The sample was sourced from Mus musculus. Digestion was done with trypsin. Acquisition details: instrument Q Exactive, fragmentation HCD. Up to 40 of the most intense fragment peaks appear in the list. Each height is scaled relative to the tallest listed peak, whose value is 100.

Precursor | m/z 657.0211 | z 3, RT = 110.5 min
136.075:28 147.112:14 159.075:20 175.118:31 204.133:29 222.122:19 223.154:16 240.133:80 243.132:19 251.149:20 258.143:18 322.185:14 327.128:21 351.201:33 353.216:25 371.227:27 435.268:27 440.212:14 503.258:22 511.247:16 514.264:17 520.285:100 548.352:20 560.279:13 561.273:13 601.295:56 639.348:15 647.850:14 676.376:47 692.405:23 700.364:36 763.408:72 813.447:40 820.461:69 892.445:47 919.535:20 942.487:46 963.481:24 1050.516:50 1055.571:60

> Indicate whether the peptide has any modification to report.
None to report.

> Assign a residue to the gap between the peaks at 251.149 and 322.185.
The two peaks differ by 71.036; this matches alanine (A), residue mass 71.037.

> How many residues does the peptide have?
20 residues long.

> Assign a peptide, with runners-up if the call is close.
HIAIISGAGVSAESGVPTFR, 0.99

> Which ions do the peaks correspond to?
159.075 → int(SA)
175.118 → y1
223.154 → a2
240.133 → int(ISG-H2O)
251.149 → b2
258.143 → int(ISG)
322.185 → b3
371.227 → int(IISG)
435.268 → b4
503.258 → y4-NH3
520.285 → y4
548.352 → b5
676.376 → y6
692.405 → b7
763.408 → y7
820.461 → b9
892.445 → y8
919.535 → b10
963.481 → y9
1050.516 → y10